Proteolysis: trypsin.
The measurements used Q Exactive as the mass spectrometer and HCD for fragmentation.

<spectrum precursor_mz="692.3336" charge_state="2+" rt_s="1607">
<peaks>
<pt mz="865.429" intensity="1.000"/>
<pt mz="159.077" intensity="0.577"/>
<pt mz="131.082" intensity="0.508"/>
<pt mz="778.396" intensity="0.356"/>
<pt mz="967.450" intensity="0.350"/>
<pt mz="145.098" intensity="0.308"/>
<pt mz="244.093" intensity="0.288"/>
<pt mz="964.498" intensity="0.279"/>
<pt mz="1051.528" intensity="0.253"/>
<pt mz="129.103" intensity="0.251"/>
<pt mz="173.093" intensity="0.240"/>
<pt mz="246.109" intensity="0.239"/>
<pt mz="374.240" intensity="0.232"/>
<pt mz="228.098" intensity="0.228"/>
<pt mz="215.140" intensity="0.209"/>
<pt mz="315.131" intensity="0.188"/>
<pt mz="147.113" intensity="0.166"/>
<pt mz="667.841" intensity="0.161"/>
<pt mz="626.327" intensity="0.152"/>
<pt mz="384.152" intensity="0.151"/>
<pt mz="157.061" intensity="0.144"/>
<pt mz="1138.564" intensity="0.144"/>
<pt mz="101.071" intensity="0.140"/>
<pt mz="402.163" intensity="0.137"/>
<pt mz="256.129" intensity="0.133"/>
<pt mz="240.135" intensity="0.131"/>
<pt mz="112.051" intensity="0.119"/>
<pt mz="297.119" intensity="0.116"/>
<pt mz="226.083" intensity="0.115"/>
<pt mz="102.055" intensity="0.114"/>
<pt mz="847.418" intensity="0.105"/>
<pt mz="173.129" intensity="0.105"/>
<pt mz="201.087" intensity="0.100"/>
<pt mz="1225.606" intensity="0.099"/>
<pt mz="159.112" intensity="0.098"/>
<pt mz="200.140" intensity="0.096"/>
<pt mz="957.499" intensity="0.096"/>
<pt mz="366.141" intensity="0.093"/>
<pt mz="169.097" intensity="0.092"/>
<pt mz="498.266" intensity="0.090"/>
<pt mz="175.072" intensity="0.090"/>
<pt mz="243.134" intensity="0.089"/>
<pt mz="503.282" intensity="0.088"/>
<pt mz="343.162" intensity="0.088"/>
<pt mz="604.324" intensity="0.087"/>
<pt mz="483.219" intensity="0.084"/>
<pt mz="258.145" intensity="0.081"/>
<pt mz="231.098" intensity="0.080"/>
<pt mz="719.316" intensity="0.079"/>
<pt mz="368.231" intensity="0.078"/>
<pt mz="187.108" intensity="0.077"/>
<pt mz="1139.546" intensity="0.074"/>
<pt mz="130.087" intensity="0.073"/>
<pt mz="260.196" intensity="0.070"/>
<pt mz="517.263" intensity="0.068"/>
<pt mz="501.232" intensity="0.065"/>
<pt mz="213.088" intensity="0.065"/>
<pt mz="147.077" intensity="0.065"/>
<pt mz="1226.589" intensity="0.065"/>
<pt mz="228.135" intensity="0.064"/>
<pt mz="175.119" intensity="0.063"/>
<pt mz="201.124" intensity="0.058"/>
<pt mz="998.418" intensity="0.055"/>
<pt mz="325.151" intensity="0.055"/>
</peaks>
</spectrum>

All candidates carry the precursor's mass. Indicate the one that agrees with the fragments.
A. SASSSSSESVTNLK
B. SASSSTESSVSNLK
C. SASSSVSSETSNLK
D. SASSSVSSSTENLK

Choice D, SASSSVSSSTENLK.

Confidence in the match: confident, 99%
Peak labels: {"y1": 147.113, "y2": 260.196, "y3": 374.240, "y4": 503.282, "y5": 604.324, "y7": 778.396, "y8": 865.429, "y9": 964.498, "y10": 1051.528, "y11": 1138.564, "y12": 1225.606, "b2": 159.077, "b3": 246.109, "y1-H2O": 129.103, "y1-NH3": 130.087, "y8-H2O": 847.418, "y10-H2O++": 517.263, "b3-H2O": 228.098, "b4-H2O": 315.131, "b5-H2O": 402.163, "b6-H2O": 501.232, "a2": 131.082, "SS-CO internal": 147.077, "SS-H2O internal": 157.061, "SV-CO internal": 159.112, "SV-H2O internal": 169.097, "SS internal": 175.072, "SV internal": 187.108, "NL-CO internal": 200.140, "TE-H2O internal": 213.088, "EN-H2O internal": 226.083, "NL internal": 228.135, "TE internal": 231.098, "EN internal": 244.093, "immonium E": 102.055}